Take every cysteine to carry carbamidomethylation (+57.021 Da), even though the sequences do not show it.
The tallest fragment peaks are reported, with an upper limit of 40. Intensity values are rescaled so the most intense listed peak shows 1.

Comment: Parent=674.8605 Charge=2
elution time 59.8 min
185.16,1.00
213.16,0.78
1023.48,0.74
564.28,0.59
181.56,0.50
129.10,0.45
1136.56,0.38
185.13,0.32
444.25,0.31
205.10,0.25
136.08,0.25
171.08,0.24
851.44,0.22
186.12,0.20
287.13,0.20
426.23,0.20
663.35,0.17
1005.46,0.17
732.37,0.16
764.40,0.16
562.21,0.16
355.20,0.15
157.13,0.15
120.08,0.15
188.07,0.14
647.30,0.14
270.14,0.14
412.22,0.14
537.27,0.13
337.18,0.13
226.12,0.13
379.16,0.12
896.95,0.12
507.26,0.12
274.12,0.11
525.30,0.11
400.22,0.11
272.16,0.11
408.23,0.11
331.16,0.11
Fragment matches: {"a2": 185.16, "internal-GK": 186.12, "b2": 213.16, "y2-18": 274.12, "y3": 379.16, "y4": 507.26, "y5": 564.28, "y6": 663.35, "y7": 764.40, "y10-18": 1005.46, "y10": 1023.48, "y11": 1136.56}
Call: IVIGDSTVGKSCL (99%)
Modified residues: only the fixed ones
Formula: C57H101N15O20S
Share of listed intensity explained: 46%
Bonds covered: 7 of 12
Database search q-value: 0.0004
Order taken from the database: I1-V2, G4-S6, S11-L13

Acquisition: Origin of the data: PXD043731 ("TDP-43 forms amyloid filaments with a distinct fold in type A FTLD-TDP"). Species sampled: Homo sapiens. The peptides come from proteins digested with chymotrypsin. Instrument = Orbitrap Eclipse; fragmentation = HCD.